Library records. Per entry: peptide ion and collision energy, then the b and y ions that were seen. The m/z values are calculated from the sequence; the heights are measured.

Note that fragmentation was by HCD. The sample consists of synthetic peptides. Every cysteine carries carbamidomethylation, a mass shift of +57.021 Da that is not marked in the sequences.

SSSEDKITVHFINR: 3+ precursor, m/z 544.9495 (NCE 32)
175.071 = 0.35 b2
175.119 = 0.11 y1
262.103 = 0.02 b3
275.161 = 0.01 y4++
289.162 = 0.10 y2
343.690 = 0.69 y5++
374.180 = 0.01 b7++
391.146 = 0.02 b4
393.224 = 0.06 y6++
402.246 = 0.35 y3
424.703 = 0.01 b8++
443.748 = 0.11 y7++
474.238 = 0.01 b9++
500.290 = 0.17 y8++
506.173 = 0.05 b5
542.767 = 0.12 b10++
549.314 = 1.00 y4
564.338 = 0.24 y9++
616.301 = 0.02 b11++
621.851 = 0.29 y10++
634.268 = 0.04 b6
672.843 = 0.01 b12++
686.373 = 0.67 y11++
686.373 = 0.67 y5
729.889 = 0.45 y12++
747.352 = 0.07 b7
773.405 = 0.14 y13++
785.442 = 0.14 y6
848.400 = 0.07 b8
886.489 = 0.34 y7
947.468 = 0.09 b9
999.573 = 0.14 y8
1084.527 = 0.01 b10
1127.668 = 0.01 y9
1242.695 = 0.01 y10

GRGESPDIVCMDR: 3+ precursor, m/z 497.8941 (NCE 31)
175.119 = 0.35 y1
271.151 = 0.01 b3
290.146 = 0.06 y2
291.112 = 0.08 y4++
292.643 = 0.03 b6++
340.646 = 0.06 y5++
350.156 = 0.07 b7++
400.194 = 0.04 b4
406.698 = 0.06 b8++
421.186 = 0.17 y3
456.233 = 0.02 b9++
487.226 = 0.18 b5
581.217 = 0.94 y4
680.285 = 0.45 y5
699.306 = 1.00 b7
793.370 = 0.08 y6
812.390 = 0.36 b8
908.396 = 0.04 y7
911.458 = 0.05 b9

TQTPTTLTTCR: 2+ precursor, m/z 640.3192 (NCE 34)
175.119 = 0.17 y1
230.114 = 0.59 b2
331.161 = 0.16 b3
436.197 = 0.06 y3
475.242 = 0.11 y8++
537.245 = 0.11 y4
650.329 = 0.15 y5
751.377 = 0.15 y6
852.424 = 0.12 y7
949.477 = 1.00 y8
1050.525 = 0.37 y9

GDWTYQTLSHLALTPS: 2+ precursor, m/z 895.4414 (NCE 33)
106.050 = 0.01 y1
173.056 = 0.01 b2
203.103 = 1.00 y2
304.150 = 0.21 y3
359.135 = 0.04 b3
460.183 = 0.06 b4
595.267 = 0.02 b10++
623.246 = 0.01 b5
687.328 = 0.01 b12++
738.414 = 0.01 y7
825.446 = 0.01 y8
852.352 = 0.02 b7
1052.468 = 0.01 b9
1189.527 = 0.05 b10
1302.611 = 0.10 b11
1330.700 = 0.01 y12
1373.648 = 0.15 b12
1486.733 = 0.07 b13
1587.780 = 0.03 b14

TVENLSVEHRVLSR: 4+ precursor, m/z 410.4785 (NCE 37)
175.119 = 0.53 y1
201.123 = 0.48 b2
262.151 = 0.09 y2
315.706 = 0.05 y5++
330.166 = 0.03 b3
375.235 = 0.17 y3
384.235 = 0.97 y6++
444.209 = 0.06 b4
448.757 = 0.38 y7++
474.303 = 0.26 y4
498.291 = 0.71 y8++
541.807 = 1.00 y9++
598.349 = 0.40 y10++
655.370 = 0.22 y11++
719.892 = 0.05 y12++

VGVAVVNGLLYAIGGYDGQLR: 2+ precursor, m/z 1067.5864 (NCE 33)
157.097 = 0.05 b2
175.119 = 0.11 y1
256.166 = 0.31 b3
288.203 = 0.05 y2
327.203 = 1.00 b4
416.262 = 0.02 y3
426.271 = 0.59 b5
473.283 = 0.73 y4
525.340 = 0.10 b6
588.310 = 0.09 y5
639.382 = 0.04 b7
696.404 = 0.05 b8
751.373 = 0.05 y6
808.395 = 0.19 y7
809.488 = 0.04 b9
865.416 = 0.86 y8
922.572 = 0.03 b10
978.500 = 0.40 y9
1049.537 = 0.60 y10
1212.601 = 0.71 y11
1325.685 = 0.52 y12
1438.769 = 0.12 y13
1495.790 = 0.33 y14
1609.833 = 0.44 y15
1708.902 = 0.27 y16
1807.970 = 0.03 y17

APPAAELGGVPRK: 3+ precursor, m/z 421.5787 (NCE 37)
147.113 = 0.03 y1
169.097 = 0.78 b2
200.637 = 0.06 y3++
266.150 = 0.08 b3
303.214 = 0.01 y2
307.193 = 0.06 y6++
337.187 = 0.15 b4
363.735 = 0.04 y7++
400.267 = 0.63 y3
408.224 = 0.04 b5
428.256 = 0.10 y8++
499.335 = 0.04 y4
537.267 = 0.06 b6
547.819 = 0.05 y11++
556.357 = 0.24 y5
596.346 = 0.09 y12++
613.378 = 1.00 y6
726.462 = 0.51 y7
855.505 = 0.22 y8
926.542 = 0.40 y9
997.579 = 0.29 y10
1094.632 = 0.02 y11

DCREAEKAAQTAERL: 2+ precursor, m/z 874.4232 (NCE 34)
132.102 = 0.01 y1
276.065 = 0.03 b2
288.203 = 0.08 y2
432.166 = 0.04 b3
488.283 = 0.02 y4
561.209 = 0.01 b4
589.330 = 0.02 y5
632.246 = 0.01 b5
717.389 = 0.03 y6
736.894 = 0.02 y13++
761.288 = 0.05 b6
788.426 = 0.03 y7
808.876 = 0.11 b14++
816.910 = 1.00 y14++
859.463 = 0.07 y8
889.383 = 0.02 b7
960.420 = 0.01 b8
987.558 = 0.06 y9
1116.601 = 0.02 y10
1159.516 = 0.01 b10
1187.638 = 0.04 y11
1316.680 = 0.02 y12

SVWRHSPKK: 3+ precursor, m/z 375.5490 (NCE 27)
147.113 = 0.31 y1
187.108 = 0.10 b2
333.677 = 0.08 b5++
372.261 = 0.11 y3
469.770 = 1.00 y7++
489.767 = 0.13 b8++
519.304 = 0.08 y8++
666.347 = 0.08 b5

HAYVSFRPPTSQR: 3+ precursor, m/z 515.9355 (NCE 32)
175.119 = 0.07 y1
209.103 = 0.41 b2
294.659 = 0.01 y5++
303.178 = 0.01 y2
343.185 = 0.05 y6++
372.167 = 0.05 b3
390.210 = 0.01 y3
421.236 = 0.01 y7++
431.222 = 0.06 b7++
471.235 = 0.02 b4
479.748 = 0.01 b8++
491.257 = 0.01 y4
494.770 = 0.02 y8++
528.275 = 0.01 b9++
538.286 = 0.11 y9++
558.267 = 0.01 b5
578.799 = 0.02 b10++
587.820 = 0.19 y10++
588.310 = 0.13 y5
622.315 = 0.01 b11++
669.352 = 1.00 y11++
685.363 = 0.19 y6
704.870 = 0.89 y12++
1075.564 = 0.01 y9

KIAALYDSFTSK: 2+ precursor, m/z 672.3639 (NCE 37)
147.113 = 0.37 y1
234.145 = 0.65 y2
242.186 = 0.26 b2
313.223 = 0.19 b3
335.193 = 0.71 y3
384.261 = 0.09 b4
482.261 = 0.41 y4
497.345 = 0.11 b5
569.293 = 0.84 y5
660.408 = 0.04 b6
684.320 = 0.56 y6
775.435 = 0.06 b7
847.383 = 0.66 y7
862.467 = 0.07 b8
960.467 = 0.38 y8
1031.504 = 0.36 y9
1102.542 = 1.00 y10
1197.615 = 0.04 b11
1215.626 = 0.21 y11

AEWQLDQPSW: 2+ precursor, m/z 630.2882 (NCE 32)
201.087 = 0.17 b2
205.097 = 1.00 y1
292.129 = 0.45 y2
387.166 = 0.15 b3
389.182 = 0.83 y3
515.225 = 0.20 b4
628.309 = 0.20 b5
871.394 = 0.09 b7

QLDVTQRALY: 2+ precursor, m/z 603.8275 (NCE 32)
182.081 = 0.17 y1
242.150 = 0.09 b2
295.165 = 0.05 y2
357.177 = 0.09 b3
376.208 = 0.01 y6++
421.230 = 0.01 b7++
456.245 = 0.01 b4
456.749 = 0.03 b8++
513.291 = 0.07 b9++
522.303 = 0.10 y4
650.362 = 0.20 y5
751.410 = 0.84 y6
841.453 = 0.01 b7
850.478 = 0.31 y7
912.490 = 0.04 b8
965.505 = 1.00 y8
1025.574 = 0.02 b9
1078.589 = 0.11 y9